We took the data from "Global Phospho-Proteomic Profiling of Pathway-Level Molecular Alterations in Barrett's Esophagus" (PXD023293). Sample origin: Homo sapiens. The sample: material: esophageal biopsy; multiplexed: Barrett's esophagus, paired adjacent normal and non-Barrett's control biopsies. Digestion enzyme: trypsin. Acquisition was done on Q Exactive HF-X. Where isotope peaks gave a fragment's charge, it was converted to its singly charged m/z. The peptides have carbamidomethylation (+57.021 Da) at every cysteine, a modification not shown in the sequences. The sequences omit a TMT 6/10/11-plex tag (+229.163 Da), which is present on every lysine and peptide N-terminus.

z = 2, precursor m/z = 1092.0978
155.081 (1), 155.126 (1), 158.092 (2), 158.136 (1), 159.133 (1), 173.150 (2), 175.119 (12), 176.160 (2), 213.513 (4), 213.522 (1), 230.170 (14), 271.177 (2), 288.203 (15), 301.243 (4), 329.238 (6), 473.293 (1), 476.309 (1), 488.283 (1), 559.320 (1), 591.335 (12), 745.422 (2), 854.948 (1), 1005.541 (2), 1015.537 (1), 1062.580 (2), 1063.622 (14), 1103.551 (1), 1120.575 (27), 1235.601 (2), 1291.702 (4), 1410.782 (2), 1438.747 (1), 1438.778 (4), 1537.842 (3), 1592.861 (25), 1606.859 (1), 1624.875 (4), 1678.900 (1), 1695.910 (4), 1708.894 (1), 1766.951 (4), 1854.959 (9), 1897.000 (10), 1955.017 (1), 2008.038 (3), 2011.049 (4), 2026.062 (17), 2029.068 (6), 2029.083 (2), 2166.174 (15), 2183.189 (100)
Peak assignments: prec at 2183.189; y11 at 1120.575; y13 at 1592.861; y2 at 288.203; tag ion at 230.170; b5 at 1063.622; b3 at 591.335; y1 at 175.119; y15 at 1854.959; b1 at 329.238; b12 at 1695.910; b8 at 1291.702; a1 at 301.243; b11 at 1624.875; b13 at 1766.951; b9 at 1438.778; b10 at 1537.842; a9 at 1410.782; y12 at 1235.601; y2-NH3 at 271.177; y7 at 745.422; y1-NH3 at 158.092; y11-NH3 at 1103.551; b11-H2O at 1606.859; b12-NH3 at 1678.900; y4 at 488.283; b2 at 476.309; int. DK at 473.293; y5 at 559.320
Potential peptides:
* VFDKDGNGFVSAAELR 99%
Monoisotopic mass: 2182.1788 Da | Intensity explained: 78% | Source protein: Calmodulin-like protein 3 (CALML3, P27482) | Protein positions: 92-107 | Taxon: Homo sapiens | Precursor neutral mass: 2182.181 Da